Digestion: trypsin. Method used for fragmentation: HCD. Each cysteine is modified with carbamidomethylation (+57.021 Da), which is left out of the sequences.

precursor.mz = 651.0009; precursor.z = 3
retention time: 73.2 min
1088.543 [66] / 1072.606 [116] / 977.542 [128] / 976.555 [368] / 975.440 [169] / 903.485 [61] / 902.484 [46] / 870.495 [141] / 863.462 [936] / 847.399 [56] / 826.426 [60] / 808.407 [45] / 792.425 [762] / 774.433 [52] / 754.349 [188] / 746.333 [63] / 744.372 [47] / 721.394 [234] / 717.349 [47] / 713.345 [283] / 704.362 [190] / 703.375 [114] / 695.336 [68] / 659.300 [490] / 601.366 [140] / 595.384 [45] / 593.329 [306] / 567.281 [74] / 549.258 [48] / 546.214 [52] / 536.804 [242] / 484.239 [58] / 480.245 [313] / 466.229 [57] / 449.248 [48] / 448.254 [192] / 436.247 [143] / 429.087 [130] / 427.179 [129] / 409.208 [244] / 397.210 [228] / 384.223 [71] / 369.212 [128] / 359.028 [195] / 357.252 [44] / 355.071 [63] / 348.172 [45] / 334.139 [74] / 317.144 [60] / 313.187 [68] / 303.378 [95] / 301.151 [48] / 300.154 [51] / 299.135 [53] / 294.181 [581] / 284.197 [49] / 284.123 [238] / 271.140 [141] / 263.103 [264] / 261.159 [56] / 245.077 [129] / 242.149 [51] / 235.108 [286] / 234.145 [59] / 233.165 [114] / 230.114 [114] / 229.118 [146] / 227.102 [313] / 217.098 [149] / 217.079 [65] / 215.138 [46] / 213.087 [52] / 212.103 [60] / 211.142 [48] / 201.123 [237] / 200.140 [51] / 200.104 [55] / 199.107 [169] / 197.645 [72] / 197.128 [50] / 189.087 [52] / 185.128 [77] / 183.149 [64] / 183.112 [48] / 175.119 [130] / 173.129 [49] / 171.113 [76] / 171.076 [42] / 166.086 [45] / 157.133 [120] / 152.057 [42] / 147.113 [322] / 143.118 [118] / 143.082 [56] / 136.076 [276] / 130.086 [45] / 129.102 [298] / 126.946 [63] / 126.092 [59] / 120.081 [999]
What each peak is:
* 147.113 = y1
* 294.181 = y2
* 409.208 = y3
* 480.245 = y4
* 593.329 = y5
* 721.394 = y6
* 792.425 = y7
* 863.462 = y8
* 976.555 = y9
* 263.103 = b2
* 546.214 = b5
* 659.300 = b6
* 746.333 = b7
* 975.440 = b9
* 129.102 = y1-H2O
* 130.086 = y1-NH3
* 704.362 = y6-NH3
* 235.108 = a2
* 143.082 = internal-AA
* 143.118 = internal-GL-CO
* 157.133 = internal-IA-CO
* 171.076 = internal-ST-H2O
* 171.113 = internal-GL
* 173.129 = internal-LS-CO
* 183.112 = internal-LS-H2O
* 185.128 = internal-IA
* 189.087 = internal-ST
* 199.107 = internal-PE-CO
* 200.104 = internal-AQ
* 201.123 = internal-LS
* 212.103 = internal-TQ-H2O
* 213.087 = internal-DP
* 227.102 = internal-PE
* 230.114 = internal-TQ
* 242.149 = internal-QI
* 271.140 = internal-AAQ
* 284.123 = internal-PEG
* 299.135 = internal-STQ-H2O
* 300.154 = internal-EGL
* 313.187 = internal-QIA
* 317.144 = internal-STQ
* 334.139 = internal-ADF
* 384.223 = internal-QIAA
* 397.210 = internal-PEGL
* 484.239 = internal-PEGLS
* 120.081 = Imm-F
Candidate peptides:
1) FDPEGLSTQIAAQIADFK, 99%
Mods: none
Chemical formula: C88H135N21O29
Theoretical neutral mass: 1949.9735 Da
Share of listed intensity explained: 65%
Backbone bonds with an ion: 13 of 17